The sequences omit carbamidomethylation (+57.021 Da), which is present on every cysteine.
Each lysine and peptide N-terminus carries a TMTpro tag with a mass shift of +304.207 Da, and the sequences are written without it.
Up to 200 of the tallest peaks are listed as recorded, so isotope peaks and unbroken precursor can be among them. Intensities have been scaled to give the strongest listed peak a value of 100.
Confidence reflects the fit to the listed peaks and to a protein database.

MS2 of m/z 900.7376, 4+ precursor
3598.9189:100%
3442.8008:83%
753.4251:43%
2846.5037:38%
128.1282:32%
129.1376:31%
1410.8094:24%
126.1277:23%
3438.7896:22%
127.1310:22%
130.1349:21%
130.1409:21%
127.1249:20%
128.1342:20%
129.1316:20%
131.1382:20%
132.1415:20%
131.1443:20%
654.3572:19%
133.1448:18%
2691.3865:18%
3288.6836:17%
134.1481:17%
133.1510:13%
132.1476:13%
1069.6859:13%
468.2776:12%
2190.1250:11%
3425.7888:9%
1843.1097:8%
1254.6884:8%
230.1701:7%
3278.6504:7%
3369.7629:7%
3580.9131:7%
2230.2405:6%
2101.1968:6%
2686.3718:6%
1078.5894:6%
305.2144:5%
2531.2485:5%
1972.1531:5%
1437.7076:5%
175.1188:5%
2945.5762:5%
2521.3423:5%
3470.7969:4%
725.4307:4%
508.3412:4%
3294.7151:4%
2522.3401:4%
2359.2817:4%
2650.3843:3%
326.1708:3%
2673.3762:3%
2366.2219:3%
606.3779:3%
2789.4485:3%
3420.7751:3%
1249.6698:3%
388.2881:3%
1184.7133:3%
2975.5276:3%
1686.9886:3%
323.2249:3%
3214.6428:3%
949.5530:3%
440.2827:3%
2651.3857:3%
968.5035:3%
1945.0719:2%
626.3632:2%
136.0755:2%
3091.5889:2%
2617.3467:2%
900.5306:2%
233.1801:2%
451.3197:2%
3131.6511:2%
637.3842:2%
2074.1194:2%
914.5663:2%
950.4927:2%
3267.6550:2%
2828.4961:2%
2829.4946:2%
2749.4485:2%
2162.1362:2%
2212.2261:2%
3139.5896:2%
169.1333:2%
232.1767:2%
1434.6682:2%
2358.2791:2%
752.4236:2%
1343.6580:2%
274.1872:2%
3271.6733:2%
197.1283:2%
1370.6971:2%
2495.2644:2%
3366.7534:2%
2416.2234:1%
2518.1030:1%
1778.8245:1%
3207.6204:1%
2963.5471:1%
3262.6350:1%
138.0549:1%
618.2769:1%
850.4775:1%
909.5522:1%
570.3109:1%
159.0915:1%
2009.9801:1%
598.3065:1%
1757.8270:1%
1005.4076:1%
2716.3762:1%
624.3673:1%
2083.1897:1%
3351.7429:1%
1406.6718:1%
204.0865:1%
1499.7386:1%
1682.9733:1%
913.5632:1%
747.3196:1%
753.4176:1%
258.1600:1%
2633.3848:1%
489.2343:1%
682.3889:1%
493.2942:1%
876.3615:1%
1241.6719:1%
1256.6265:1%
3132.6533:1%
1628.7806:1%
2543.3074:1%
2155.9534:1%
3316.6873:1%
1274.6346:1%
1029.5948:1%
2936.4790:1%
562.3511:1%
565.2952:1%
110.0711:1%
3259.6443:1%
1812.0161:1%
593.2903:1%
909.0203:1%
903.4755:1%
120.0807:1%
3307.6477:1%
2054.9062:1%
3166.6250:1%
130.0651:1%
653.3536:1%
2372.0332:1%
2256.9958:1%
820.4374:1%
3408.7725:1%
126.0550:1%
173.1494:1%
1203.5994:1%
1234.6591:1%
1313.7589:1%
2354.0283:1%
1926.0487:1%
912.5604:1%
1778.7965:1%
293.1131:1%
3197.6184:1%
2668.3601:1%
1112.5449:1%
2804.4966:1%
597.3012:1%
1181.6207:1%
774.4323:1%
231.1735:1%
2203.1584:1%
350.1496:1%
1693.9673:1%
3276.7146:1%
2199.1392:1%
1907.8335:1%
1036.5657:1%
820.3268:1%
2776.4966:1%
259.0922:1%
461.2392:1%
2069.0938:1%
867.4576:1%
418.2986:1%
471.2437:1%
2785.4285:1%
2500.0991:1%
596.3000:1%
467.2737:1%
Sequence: YWVPVEYEEEEKPEDKEGK, almost certain
PTMs: only the fixed ones
Theoretical neutral mass: 3598.9189 Da
Mass error: +0.7 ppm
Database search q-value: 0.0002
From protein: Protein flightless-1 homolog (Flii, Q5RKI5)
Protein positions: 940-958
Organism: Rattus norvegicus
Observed mass: 3598.921 Da
Order not shown by the fragments: none
Fragment assignments:
| m/z | ion |
|---|---|
| 126.1277 | tag reporter |
| 127.1249 | tag reporter |
| 127.1310 | tag reporter |
| 128.1282 | tag reporter |
| 128.1342 | tag reporter |
| 129.1316 | tag reporter |
| 129.1376 | tag reporter |
| 130.1349 | tag reporter |
| 130.1409 | tag reporter |
| 131.1382 | tag reporter |
| 131.1443 | tag reporter |
| 132.1415 | tag reporter |
| 132.1476 | tag reporter |
| 133.1448 | tag reporter |
| 133.1510 | tag reporter |
| 134.1481 | tag reporter |
| 136.0755 | immonium Y |
| 159.0915 | immonium W |
| 305.2144 | whole tag |
| 326.1708 | int. PVE |
| 440.2827 | a1 |
| 451.3197 | y1 |
| 468.2776 | b1 |
| 489.2343 | int. PVEY |
| 508.3412 | y2 |
| 618.2769 | int. PVEYE |
| 626.3632 | a2 |
| 637.3842 | y3 |
| 654.3572 | b2 |
| 725.4307 | a3 |
| 747.3196 | int. PVEYEE |
| 753.4251 | b3 |
| 774.4323 | int. KPED |
| 820.4374 | int. EEEK |
| 850.4775 | b4 |
| 903.4755 | int. PEDKE |
| 949.5530 | b5 |
| 1069.6859 | y4 |
| 1078.5894 | b6 |
| 1184.7133 | y5 |
| 1313.7589 | y6 |
| 1370.6971 | b8 |
| 1410.8094 | y7 |
| 1499.7386 | b9 |
| 1628.7806 | b10 |
| 1757.8270 | b11 |
| 1843.1097 | y8 |
| 1972.1531 | y9 |
| 2083.1897 | y10-H2O |
| 2101.1968 | y10 |
| 2162.1362 | a12 |
| 2190.1250 | b12 |
| 2212.2261 | y11-H2O |
| 2230.2405 | y11 |
| 2359.2817 | y12 |
| 2416.2234 | b14 |
| 2531.2485 | b15 |
| 2633.3848 | y14-H2O |
| 2963.5471 | b16 |

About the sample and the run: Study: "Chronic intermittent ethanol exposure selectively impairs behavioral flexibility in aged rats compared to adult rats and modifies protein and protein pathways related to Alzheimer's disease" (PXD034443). The sample was sourced from Rattus norvegicus. Sample details: material: hippocampus; time: young adult (8 weeks old at start); tmt mix: ethanol gavage and water gavage rats; fraction: 23. Enzyme used for proteolysis: trypsin. Analysis was carried out on Q Exactive HF.